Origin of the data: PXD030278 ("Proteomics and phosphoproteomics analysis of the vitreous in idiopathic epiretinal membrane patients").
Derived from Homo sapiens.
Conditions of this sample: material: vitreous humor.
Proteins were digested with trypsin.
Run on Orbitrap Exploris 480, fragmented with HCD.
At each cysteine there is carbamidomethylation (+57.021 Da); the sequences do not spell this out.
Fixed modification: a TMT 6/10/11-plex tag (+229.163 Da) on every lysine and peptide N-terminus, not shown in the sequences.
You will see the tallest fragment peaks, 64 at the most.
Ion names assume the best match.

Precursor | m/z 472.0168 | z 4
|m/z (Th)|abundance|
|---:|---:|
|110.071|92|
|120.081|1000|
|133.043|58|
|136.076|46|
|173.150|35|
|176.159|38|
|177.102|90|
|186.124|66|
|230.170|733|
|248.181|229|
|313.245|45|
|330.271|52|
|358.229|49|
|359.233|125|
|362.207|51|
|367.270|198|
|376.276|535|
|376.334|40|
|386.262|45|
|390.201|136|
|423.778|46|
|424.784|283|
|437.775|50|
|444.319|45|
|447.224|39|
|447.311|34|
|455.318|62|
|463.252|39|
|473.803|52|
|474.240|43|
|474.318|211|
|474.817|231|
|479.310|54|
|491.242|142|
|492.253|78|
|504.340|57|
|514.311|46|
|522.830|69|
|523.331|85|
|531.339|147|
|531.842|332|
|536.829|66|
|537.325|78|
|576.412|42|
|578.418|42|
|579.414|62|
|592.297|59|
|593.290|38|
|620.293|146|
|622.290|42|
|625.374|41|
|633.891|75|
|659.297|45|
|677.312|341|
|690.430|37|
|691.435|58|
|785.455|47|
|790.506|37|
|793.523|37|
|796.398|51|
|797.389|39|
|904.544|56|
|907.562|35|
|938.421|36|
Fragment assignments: {"376.276": "y1", "367.270": "y2(2+)", "424.784": "y3(2+)", "474.318": "y4(2+)", "531.339": "y5(2+)", "390.201": "b1", "620.293": "b3", "677.312": "b4", "938.421": "b6", "522.830": "y5-NH3(2+)", "659.297": "b4-H2O", "362.207": "a1", "463.252": "a2", "592.297": "a3", "120.081": "immonium F", "133.043": "immonium C(cam)", "230.170": "tag ion", "474.817": "y4(2+) M+1", "523.331": "y5-NH3(2+) M+1"}
Proposed peptide: CTEGFNVDKK - 0.99
Modifications: only the fixed ones
Formula: C74[13C]12H140N17[15N]3O24S
Calculated mass: 1884.0384 Da
Error: -0.1 ppm
Intensity explained: 60%
Backbone bonds with an ion: 8 of 9
Species: Homo sapiens
Neutral mass: 1884.038 Da
Order taken from the database: T2-E3